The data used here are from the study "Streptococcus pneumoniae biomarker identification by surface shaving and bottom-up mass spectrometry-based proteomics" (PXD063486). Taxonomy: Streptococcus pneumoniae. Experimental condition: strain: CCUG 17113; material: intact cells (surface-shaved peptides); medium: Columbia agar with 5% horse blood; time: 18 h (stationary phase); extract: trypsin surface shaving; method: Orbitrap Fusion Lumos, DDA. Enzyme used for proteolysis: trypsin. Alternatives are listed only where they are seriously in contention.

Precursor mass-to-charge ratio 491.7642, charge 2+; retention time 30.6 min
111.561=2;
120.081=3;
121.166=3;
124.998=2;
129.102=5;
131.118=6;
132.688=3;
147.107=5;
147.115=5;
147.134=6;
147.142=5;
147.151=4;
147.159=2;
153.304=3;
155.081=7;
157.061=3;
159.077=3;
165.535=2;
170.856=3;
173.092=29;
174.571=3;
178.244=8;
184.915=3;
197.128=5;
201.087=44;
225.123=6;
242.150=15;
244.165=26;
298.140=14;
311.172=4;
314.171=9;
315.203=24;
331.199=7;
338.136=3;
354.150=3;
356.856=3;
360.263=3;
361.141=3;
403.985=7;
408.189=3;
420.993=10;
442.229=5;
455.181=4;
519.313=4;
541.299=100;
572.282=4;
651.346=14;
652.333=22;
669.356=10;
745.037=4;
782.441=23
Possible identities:
* AELQPEAPK 0.99
Formula: C43H71N11O15; Explained intensity: 69%; Precursor neutral mass: 981.514 Da
Fragment ions: 541.299 y5, 201.087 b2, 173.092 a2, 244.165 y2, 315.203 y3, 782.441 y7, 652.333 y6-NH3, 242.150 int(LQ), 651.346 y6-H2O, 298.140 int(PEA), 669.356 y6, 314.171 b3, 129.102 y1-H2O, 147.115 y1, 442.229 b4